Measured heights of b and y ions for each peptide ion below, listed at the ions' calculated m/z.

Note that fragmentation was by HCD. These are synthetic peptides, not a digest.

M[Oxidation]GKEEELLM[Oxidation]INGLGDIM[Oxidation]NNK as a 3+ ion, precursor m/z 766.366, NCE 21
peak(147.113, 4) "y1"
peak(261.156, 3) "y2"
peak(333.159, 1) "b3"
peak(375.199, 8) "y3"
peak(404.187, 1) "y7^2"
peak(417.189, 4) "b7^2"
peak(460.729, 4) "y8^2"
peak(462.202, 1) "b4"
peak(473.731, 22) "b8^2"
peak(489.240, 4) "y9^2"
peak(522.234, 15) "y4"
peak(546.261, 10) "y10^2"
peak(547.249, 100) "b9^2"
peak(591.244, 2) "b5"
peak(602.803, 10) "y11^2"
peak(603.791, 33) "b10^2"
peak(635.318, 11) "y5"
peak(660.812, 21) "b11^2"
peak(676.321, 12) "y12^2"
peak(689.323, 40) "b12^2"
peak(720.287, 6) "b6"
peak(732.863, 13) "y13^2"
peak(745.865, 19) "b13^2"
peak(750.345, 14) "y6"
peak(774.376, 4) "b14^2"
peak(807.367, 89) "y7"
peak(831.889, 5) "b15^2"
peak(833.371, 21) "b7"
peak(888.431, 3) "b16^2"
peak(918.448, 1) "y16^2"
peak(920.451, 13) "y8"
peak(946.455, 25) "b8"
peak(961.949, 2) "b17^2"
peak(977.472, 31) "y9"
peak(1018.971, 2) "b18^2"
peak(1075.992, 2) "b19^2"
peak(1091.515, 25) "y10"
peak(1093.490, 26) "b9"
peak(1204.599, 8) "y11"
peak(1206.574, 9) "b10"
peak(1351.634, 2) "y12"

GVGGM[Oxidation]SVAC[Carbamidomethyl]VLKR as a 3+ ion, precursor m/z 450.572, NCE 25
peak(157.097, 10) "b2"
peak(175.119, 2) "y1"
peak(214.119, 1) "b3"
peak(303.214, 1) "y2"
peak(338.202, 1) "y5^2"
peak(373.721, 3) "y6^2"
peak(416.298, 1) "y3"
peak(466.771, 8) "y8^2"
peak(515.366, 1) "y4"
peak(540.289, 4) "y9^2"
peak(568.799, 7) "y10^2"
peak(588.299, 3) "b12^2"
peak(597.310, 100) "y11^2"
peak(675.397, 3) "y5"
peak(746.434, 9) "y6"
peak(845.503, 2) "y7"
peak(932.535, 3) "y8"

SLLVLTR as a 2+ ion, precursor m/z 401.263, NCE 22
peak(175.119, 1) "y1"
peak(201.123, 47) "b2"
peak(244.663, 1) "y4^2"
peak(276.167, 5) "y2"
peak(301.205, 11) "y5^2"
peak(314.207, 20) "b3"
peak(357.747, 1) "y6^2"
peak(389.251, 35) "y3"
peak(413.276, 4) "b4"
peak(488.319, 53) "y4"
peak(526.360, 1) "b5"
peak(601.403, 100) "y5"
peak(714.487, 1) "y6"

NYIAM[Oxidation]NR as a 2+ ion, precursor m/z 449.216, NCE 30
peak(175.119, 16) "y1"
peak(278.114, 36) "b2"
peak(289.162, 3) "y2"
peak(310.663, 3) "y5^2"
peak(391.198, 15) "b3"
peak(392.195, 2) "y6^2"
peak(436.197, 12) "y3"
peak(507.234, 100) "y4"
peak(620.318, 63) "y5"
peak(783.382, 3) "y6"

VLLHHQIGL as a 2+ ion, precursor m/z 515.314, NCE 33
peak(132.102, 23) "y1"
peak(189.123, 49) "y2"
peak(213.160, 72) "b2"
peak(300.684, 1) "b5^2"
peak(302.207, 8) "y3"
peak(326.244, 4) "b3"
peak(352.696, 4) "y6^2"
peak(364.714, 100) "b6^2"
peak(409.238, 20) "y7^2"
peak(421.256, 15) "b7^2"
peak(430.266, 7) "y4"
peak(449.767, 22) "b8^2"
peak(463.303, 20) "b4"
peak(465.780, 17) "y8^2"
peak(567.325, 46) "y5"
peak(600.362, 52) "b5"
peak(704.384, 43) "y6"
peak(728.420, 96) "b6"
peak(817.468, 47) "y7"
peak(841.504, 12) "b7"
peak(898.526, 9) "b8"
peak(930.552, 15) "y8"

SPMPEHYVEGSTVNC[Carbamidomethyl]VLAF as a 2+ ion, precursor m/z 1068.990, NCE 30
peak(166.086, 56) "y1"
peak(185.092, 61) "b2"
peak(237.123, 53) "y2"
peak(316.133, 18) "b3"
peak(535.734, 27) "b9^2"
peak(564.245, 47) "b10^2"
peak(607.761, 18) "b11^2"
peak(658.285, 28) "b12^2"
peak(679.287, 32) "b6"
peak(764.840, 26) "b14^2"
peak(842.350, 87) "b7"
peak(844.856, 64) "b15^2"
peak(941.419, 100) "b8"
peak(1070.461, 77) "b9"

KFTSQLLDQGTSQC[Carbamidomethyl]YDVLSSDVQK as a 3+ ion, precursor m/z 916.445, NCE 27
peak(147.113, 10) "y1"
peak(275.171, 16) "y2"
peak(276.171, 7) "b2"
peak(374.240, 13) "y3"
peak(377.218, 7) "b3"
peak(464.250, 2) "b4"
peak(489.267, 13) "y4"
peak(559.796, 4) "b10^2"
peak(576.299, 29) "y5"
peak(577.290, 11) "y10^2"
peak(592.309, 12) "b5"
peak(610.320, 7) "b11^2"
peak(653.836, 4) "b12^2"
peak(657.306, 10) "y11^2"
peak(663.331, 100) "y6"
peak(705.393, 28) "b6"
peak(717.865, 5) "b13^2"
peak(721.335, 6) "y12^2"
peak(764.851, 2) "y13^2"
peak(776.415, 94) "y7"
peak(797.880, 19) "b14^2"
peak(815.375, 3) "y14^2"
peak(818.477, 52) "b7"
peak(843.886, 3) "y15^2"
peak(875.483, 33) "y8"
peak(879.412, 4) "b15^2"
peak(907.915, 8) "y16^2"
peak(933.504, 33) "b8"
peak(936.925, 17) "b16^2"
peak(965.428, 4) "y17^2"
peak(986.459, 10) "b17^2"
peak(990.510, 66) "y9"
peak(1021.970, 2) "y18^2"
peak(1061.563, 19) "b9"
peak(1078.512, 3) "y19^2"
peak(1086.518, 4) "b19^2"
peak(1118.584, 9) "b10"
peak(1153.573, 50) "y10"
peak(1219.632, 22) "b11"
peak(1306.664, 8) "b12"
peak(1313.604, 40) "y11"
peak(1434.722, 11) "b13"
peak(1441.663, 7) "y12"
peak(1528.695, 10) "y13"
peak(1594.753, 4) "b14"
peak(1686.764, 3) "y15"

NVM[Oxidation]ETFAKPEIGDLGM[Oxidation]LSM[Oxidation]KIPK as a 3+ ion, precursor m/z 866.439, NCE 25
peak(147.113, 7) "y1"
peak(214.119, 24) "b2"
peak(244.166, 100) "y2"
peak(357.250, 6) "y3"
peak(361.154, 30) "b3"
peak(490.197, 16) "b4"
peak(518.780, 8) "y9^2"
peak(575.322, 18) "y10^2"
peak(591.244, 12) "b5"
peak(719.412, 12) "y6"
peak(724.840, 9) "b13^2"
peak(781.382, 7) "b14^2"
peak(809.350, 6) "b7"
peak(830.936, 28) "y15^2"
peak(894.984, 13) "y16^2"
peak(930.502, 23) "y17^2"
peak(937.445, 7) "b8"
peak(1004.036, 20) "y18^2"
peak(1036.553, 9) "y9"
peak(1054.560, 22) "y19^2"
peak(1119.081, 28) "y20^2"
peak(1121.034, 12) "b20^2"
peak(1177.576, 43) "b21^2"
peak(1192.599, 36) "y21^2"

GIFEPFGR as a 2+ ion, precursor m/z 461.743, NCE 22
peak(171.113, 20) "b2"
peak(175.119, 1) "y1"
peak(232.140, 1) "y2"
peak(238.634, 14) "y4^2"
peak(303.156, 1) "y5^2"
peak(318.181, 15) "b3"
peak(376.690, 24) "y6^2"
peak(379.209, 2) "y3"
peak(433.232, 1) "y7^2"
peak(447.224, 8) "b4"
peak(476.262, 100) "y4"
peak(544.277, 1) "b5"
peak(605.304, 26) "y5"
peak(752.373, 62) "y6"

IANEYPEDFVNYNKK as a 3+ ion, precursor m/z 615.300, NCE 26
peak(147.113, 3) "y1"
peak(185.128, 44) "b2"
peak(275.208, 2) "y2"
peak(276.661, 1) "y4^2"
peak(299.171, 9) "b3"
peak(333.682, 1) "y5^2"
peak(383.216, 2) "y6^2"
peak(389.251, 4) "y3"
peak(428.214, 6) "b4"
peak(456.751, 5) "y7^2"
peak(514.264, 2) "y8^2"
peak(552.314, 4) "y4"
peak(578.785, 2) "y9^2"
peak(591.277, 4) "b5"
peak(627.312, 100) "y10^2"
peak(666.357, 14) "y5"
peak(688.330, 1) "b6"
peak(708.843, 71) "y11^2"
peak(765.425, 6) "y6"
peak(773.365, 19) "y12^2"
peak(817.373, 1) "b7"
peak(830.386, 83) "y13^2"
peak(849.394, 1) "b14^2"
peak(865.905, 68) "y14^2"
peak(912.494, 7) "y7"
peak(932.400, 2) "b8"
peak(1027.521, 5) "y8"
peak(1079.468, 1) "b9"
peak(1156.563, 3) "y9"
peak(1253.616, 37) "y10"
peak(1416.679, 3) "y11"
peak(1545.722, 1) "y12"

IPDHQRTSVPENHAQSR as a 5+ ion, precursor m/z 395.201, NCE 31
peak(175.119, 13) "y1"
peak(262.151, 10) "y2"
peak(299.656, 27) "y5^2"
peak(313.486, 19) "y8^3"
peak(356.678, 23) "y6^2"
peak(390.210, 43) "y3"
peak(421.199, 8) "y7^2"
peak(461.247, 100) "y4"
peak(468.238, 15) "b8^2"
peak(469.726, 61) "y8^2"
peak(503.922, 6) "y13^3"
peak(549.608, 19) "y14^3"
peak(587.951, 20) "y15^3"
peak(598.306, 20) "y5"
peak(691.350, 2) "y12^2"
peak(712.349, 23) "y6"
peak(755.379, 2) "y13^2"
peak(841.391, 12) "y7"
peak(938.444, 14) "y8"